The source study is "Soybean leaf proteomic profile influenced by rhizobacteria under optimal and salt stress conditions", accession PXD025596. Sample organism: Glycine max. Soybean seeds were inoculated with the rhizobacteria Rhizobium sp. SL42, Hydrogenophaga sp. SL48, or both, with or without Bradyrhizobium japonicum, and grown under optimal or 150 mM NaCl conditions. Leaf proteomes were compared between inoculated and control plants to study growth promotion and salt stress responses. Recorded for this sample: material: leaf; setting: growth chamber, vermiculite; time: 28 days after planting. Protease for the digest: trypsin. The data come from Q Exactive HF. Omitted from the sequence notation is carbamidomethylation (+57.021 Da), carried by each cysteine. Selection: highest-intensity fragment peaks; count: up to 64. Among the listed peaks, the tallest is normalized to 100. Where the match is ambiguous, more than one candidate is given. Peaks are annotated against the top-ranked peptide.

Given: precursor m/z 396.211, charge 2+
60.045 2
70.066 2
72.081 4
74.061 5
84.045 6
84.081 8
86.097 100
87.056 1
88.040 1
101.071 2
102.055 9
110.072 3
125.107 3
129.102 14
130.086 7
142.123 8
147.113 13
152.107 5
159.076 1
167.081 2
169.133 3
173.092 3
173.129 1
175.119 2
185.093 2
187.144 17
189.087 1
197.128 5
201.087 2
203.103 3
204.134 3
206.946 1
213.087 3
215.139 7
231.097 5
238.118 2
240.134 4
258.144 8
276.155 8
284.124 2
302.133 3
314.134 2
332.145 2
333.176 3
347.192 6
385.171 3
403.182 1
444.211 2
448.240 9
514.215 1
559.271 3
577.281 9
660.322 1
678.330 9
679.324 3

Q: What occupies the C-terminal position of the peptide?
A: Lysine, written K.

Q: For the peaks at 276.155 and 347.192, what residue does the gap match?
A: The difference is 71.037, which corresponds to alanine (A), residue mass 71.037.

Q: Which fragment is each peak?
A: 74.061: T immonium, 84.045: E-18 immonium, 84.081: K-17 immonium, 86.097: L/I immonium, 102.055: E immonium, 129.102: y1-18, 130.086: y1-17, 147.113: y1, 173.092: internal-TA, 187.144: a2, 197.128: b2-18, 201.087: internal-AE, 203.103: internal-TE-28, 213.087: internal-TE-18, 215.139: b2, 231.097: internal-TE, 258.144: y2-18, 276.155: y2, 284.124: internal-ETA-18, 302.133: internal-ETA, 314.134: internal-TET-18, 332.145: internal-TET, 347.192: y3, 403.182: internal-TETA, 448.240: y4, 559.271: y5-18, 577.281: y5, 660.322: y6-18, 678.330: y6

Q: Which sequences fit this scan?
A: LTETAEK (firm)